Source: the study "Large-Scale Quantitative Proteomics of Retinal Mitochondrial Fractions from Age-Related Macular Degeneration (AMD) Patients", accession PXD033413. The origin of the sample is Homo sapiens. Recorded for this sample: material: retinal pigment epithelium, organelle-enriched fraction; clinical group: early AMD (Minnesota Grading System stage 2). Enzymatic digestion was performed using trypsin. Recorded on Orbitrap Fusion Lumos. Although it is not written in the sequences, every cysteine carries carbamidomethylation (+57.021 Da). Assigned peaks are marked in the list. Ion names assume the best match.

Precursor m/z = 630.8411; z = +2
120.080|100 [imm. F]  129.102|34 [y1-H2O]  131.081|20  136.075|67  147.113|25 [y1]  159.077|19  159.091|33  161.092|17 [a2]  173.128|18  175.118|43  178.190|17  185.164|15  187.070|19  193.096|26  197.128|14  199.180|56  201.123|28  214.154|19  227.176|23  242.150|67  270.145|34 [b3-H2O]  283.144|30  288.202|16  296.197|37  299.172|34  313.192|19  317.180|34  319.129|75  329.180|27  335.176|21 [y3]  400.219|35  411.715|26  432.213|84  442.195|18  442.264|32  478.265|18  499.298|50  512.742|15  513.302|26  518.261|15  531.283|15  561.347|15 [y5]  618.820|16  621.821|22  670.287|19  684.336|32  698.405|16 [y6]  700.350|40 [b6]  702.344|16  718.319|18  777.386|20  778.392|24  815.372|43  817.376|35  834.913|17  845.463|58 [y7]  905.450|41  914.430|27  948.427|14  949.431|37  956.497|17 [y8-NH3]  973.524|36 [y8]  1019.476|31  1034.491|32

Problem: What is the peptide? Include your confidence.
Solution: STVQFHILGMK
Reliability: confident